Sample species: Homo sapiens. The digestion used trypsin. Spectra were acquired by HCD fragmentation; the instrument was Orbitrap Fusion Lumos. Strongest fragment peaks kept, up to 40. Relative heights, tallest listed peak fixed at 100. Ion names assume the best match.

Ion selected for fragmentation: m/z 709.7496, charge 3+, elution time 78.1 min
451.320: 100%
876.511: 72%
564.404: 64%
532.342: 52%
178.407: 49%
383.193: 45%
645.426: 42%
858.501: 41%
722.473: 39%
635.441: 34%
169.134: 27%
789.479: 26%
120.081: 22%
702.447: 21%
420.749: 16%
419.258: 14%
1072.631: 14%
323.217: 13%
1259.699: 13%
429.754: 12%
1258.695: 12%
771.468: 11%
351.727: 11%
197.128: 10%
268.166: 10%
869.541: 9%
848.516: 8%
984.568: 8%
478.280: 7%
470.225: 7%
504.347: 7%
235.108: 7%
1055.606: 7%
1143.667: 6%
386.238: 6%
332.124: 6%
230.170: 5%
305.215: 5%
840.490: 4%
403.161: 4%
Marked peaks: 451.320 [y1], 876.511 [b6], 564.404 [y2], 532.342 [b2], 383.193 [int(PVAD)], 645.426 [b3], 858.501 [b6-H2O], 722.473 [y4], 635.441 [y3], 169.134 [int(PV-CO)], 789.479 [b5], 120.081 [imm(F)], 702.447 [b4], 419.258 [b1], 1072.631 [b8], 1259.699 [b10+i], 1258.695 [b10], 771.468 [b5-H2O], 197.128 [int(PV)], 268.166 [int(PVA)], 869.541 [y5], 848.516 [a6], 984.568 [y6], 504.347 [a2], 235.108 [int(FS)], 1055.606 [y7], 1143.667 [b9], 305.215 [intact tag]
Top candidate: [TMTpro]-NIIGSSPVADFSAIK[TMTpro]
ID confidence: 99%
Mods: a TMTpro tag on the N-terminus and a TMTpro tag on K15
Elemental formula: C84[13C]14H161N19[15N]4O28
Calculated mass: 2126.2233 Da
Explained intensity: 84%
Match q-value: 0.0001
From protein: Epidermal growth factor receptor substrate 15 (EPS15, P42566)
Protein positions: 319-333
Measured neutral mass: 2126.227 Da
Stretches of unproven order: P7-V8